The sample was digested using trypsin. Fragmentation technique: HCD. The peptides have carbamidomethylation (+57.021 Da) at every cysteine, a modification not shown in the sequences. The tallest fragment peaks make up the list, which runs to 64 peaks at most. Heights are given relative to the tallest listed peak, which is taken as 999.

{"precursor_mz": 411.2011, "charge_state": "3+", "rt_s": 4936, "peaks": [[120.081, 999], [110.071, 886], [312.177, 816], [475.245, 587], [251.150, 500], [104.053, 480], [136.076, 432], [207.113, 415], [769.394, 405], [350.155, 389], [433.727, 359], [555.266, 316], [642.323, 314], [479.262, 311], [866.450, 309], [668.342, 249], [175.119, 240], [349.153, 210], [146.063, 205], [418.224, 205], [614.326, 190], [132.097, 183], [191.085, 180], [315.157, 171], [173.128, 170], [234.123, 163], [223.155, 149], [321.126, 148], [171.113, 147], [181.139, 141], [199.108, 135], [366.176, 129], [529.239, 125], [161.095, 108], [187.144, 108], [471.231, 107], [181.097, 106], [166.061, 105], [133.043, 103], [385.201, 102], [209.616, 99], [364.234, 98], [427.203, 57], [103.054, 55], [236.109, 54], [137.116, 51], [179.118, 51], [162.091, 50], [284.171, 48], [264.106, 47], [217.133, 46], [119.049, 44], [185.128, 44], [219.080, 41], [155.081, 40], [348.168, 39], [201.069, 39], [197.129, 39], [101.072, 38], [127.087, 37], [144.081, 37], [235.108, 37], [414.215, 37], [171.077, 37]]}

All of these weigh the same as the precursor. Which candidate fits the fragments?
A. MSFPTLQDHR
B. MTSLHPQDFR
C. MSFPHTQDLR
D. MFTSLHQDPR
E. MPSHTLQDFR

MSFPTLQDHR (A).

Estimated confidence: 99%
Annotated peaks: 120.081 F immonium, 110.071 H immonium, 312.177 y2, 104.053 M immonium, 207.113 SF-CO internal, 769.394 y6, 433.727 y7++, 555.266 y4, 866.450 y7, 668.342 y5, 175.119 y1, 191.085 a2, 171.113 PT-CO internal, 199.108 PT internal, 529.239 b9++, 181.097 PT-H2O internal, 385.201 y6++, 427.203 y3, 219.080 b2, 201.069 b2-H2O, 101.072 Q immonium, 235.108 SF internal